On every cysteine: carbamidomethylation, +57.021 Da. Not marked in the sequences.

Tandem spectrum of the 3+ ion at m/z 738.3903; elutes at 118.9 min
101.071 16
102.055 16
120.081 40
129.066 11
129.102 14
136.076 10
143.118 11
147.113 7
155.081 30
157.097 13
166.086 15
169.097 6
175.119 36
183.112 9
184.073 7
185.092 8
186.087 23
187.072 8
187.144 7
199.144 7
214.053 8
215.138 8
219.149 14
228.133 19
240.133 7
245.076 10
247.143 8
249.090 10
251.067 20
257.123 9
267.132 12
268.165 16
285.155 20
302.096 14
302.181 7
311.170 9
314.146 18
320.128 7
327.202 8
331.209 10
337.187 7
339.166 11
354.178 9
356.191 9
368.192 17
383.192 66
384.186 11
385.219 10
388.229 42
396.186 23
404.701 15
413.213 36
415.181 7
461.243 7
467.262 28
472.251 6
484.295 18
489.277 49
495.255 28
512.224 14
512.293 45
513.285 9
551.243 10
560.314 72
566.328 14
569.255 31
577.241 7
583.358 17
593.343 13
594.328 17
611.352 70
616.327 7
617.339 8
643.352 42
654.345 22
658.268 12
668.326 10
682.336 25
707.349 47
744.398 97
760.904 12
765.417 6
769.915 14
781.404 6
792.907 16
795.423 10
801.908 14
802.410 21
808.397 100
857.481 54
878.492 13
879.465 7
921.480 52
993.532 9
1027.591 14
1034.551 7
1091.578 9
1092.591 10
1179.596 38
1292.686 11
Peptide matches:
1. VGAGQVVPGLDEGLLTM[+15.9949]ATGGVR (very high)
Molecular formula: C94H161N27O32S | Monoisotopic mass: 2212.1522 Da | Error: -1.4 ppm | Bond coverage: 18 of 22 | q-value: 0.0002 | From protein: peptidylprolyl isomerase (D9Q98_002957, A0A9D4YZL8) | Taxon: Chlorella vulgaris | Precursor neutral mass: 2212.149 Da | Residues whose order the peaks leave open: V1-G2, P8-G9, G21-V22
Fragment ions: y1 +R 175.119 | y3 +GV 331.209 | y4 +G 388.229 | y5 +T 489.277 | y6 +A 560.314 | y7 +M[+15.9949] 707.349 | y7++ 354.178 | y8 +T 808.397 | y8++ 404.701 | y9 +L 921.480 | y9++ 461.243 | y11 +GL 1091.578 | y13++ +DE 668.326 | y16++ +PGL 801.908 | b2 +VG 157.097 | b3 +A 228.133 | b4 +G 285.155 | b5 +Q 413.213 | b7 +VV 611.352 | b9 +PG 765.417 | b11 +LD 993.532 | b13 +EG 1179.596 | b14 +L 1292.686 | y5-NH3 472.251 | y7-CH4SO 643.352 | y8-CH4SO 744.398 | y9-CH4SO 857.481 | y11-CH4SO 1027.591 | y16-CH4SO++ 769.915 | y16-H2O++ 792.907 | b5-NH3 396.186 | b6-NH3 495.255 | b7-H2O 593.343 | b7-NH3 594.328 | a2 129.102 | a5 385.219 | a7 583.358 | GA internal 129.066 | PG internal 155.081 | GQ internal 186.087 | EG internal 187.072 | LT-CO internal 187.144 | VV internal 199.144 | LT internal 215.138 | DE internal 245.076 | TM[+15.9949] internal 249.090 | AGQ internal 257.123 | PGL internal 268.165 | DEG internal 302.096 | GAGQ internal 314.146 | TM[+15.9949]A internal 320.128 | QVV internal 327.202 | AGQV internal 356.191 | PGLD internal 383.192 | GLDE internal 415.181 | PGLDEG internal 569.255 | imm Q 101.071 | imm E 102.055 | y16++ M+1 802.410

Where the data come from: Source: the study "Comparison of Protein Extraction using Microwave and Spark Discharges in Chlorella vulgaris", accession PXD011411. This one is from Chlorella vulgaris. The sample was digested using trypsin. Fragmentation was carried out by HCD, with Q Exactive as the instrument.